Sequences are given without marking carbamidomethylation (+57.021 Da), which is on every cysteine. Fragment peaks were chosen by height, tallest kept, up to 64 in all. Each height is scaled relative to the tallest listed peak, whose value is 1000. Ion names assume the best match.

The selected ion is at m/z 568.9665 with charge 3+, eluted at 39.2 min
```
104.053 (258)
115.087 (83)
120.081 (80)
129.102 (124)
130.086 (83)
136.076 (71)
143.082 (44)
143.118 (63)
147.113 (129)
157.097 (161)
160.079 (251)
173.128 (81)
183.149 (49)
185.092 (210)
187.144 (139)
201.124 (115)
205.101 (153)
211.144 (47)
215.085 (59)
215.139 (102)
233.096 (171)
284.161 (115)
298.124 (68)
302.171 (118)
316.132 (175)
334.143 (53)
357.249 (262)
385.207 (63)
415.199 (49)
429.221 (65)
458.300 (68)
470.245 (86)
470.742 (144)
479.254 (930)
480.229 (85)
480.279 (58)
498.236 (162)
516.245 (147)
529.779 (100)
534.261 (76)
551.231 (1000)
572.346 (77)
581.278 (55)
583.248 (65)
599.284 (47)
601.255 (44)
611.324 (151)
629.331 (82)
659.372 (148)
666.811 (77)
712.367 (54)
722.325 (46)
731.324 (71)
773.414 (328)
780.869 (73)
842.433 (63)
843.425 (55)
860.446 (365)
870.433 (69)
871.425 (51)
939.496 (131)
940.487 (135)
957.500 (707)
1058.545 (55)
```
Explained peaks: {"y1 +K": 147.11, "y3 +PL": 357.25, "y4 +T": 458.30, "y5 +N": 572.35, "y6 +S": 659.37, "y7 +N": 773.41, "y8 +S": 860.45, "y9 +P": 957.50, "y9 2+": 479.25, "y10 +T": 1058.55, "y10 2+": 529.78, "b2 +MT": 233.10, "b3 +T": 334.14, "b5 +IS": 534.26, "y1-H2O": 129.10, "y1-NH3": 130.09, "y8-H2O": 842.43, "y8-NH3": 843.43, "y9-H2O": 939.50, "y9-H2O 2+": 470.25, "y9-NH3 2+": 470.74, "b2-H2O": 215.09, "b3-H2O": 316.13, "b4-H2O": 429.22, "b5-H2O": 516.25, "b6-H2O": 629.33, "a2": 205.10, "int PS-CO": 157.10, "int IS-CO": 173.13, "int PL-CO": 183.15, "int PS": 185.09, "int TI-CO": 187.14, "int IS": 201.12, "int PL": 211.14, "int TI": 215.14, "int TIS-H2O": 284.16, "int TIS": 302.17, "int PSNSNT": 601.26, "imm. M": 104.05}
Likeliest peptide: MTTISLTPSNSNTPLK
Estimated probability: 99%
Chemical formula: C72H125N19O26S
Calculated monoisotopic mass: 1703.8764 Da
Mass error: +0.8 ppm
Matched intensity: 68%
Bonds covered: 12 of 15
Protein: DNA-binding protein RFX7 (RFX7, Q2KHR2)
Position in protein: 475-490
Taxon: Homo sapiens
Stretches of unproven order: M1-T2, I4-S5, P14-L15

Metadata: Species sampled: Homo sapiens. Experimental condition: strain: HEK293T; medium: DMEM with 10% fetal calf serum and 2 mM glutamine; method: Q Exactive, HCD, label-free. Protein cleavage by trypsin. Peptides were fragmented with HCD.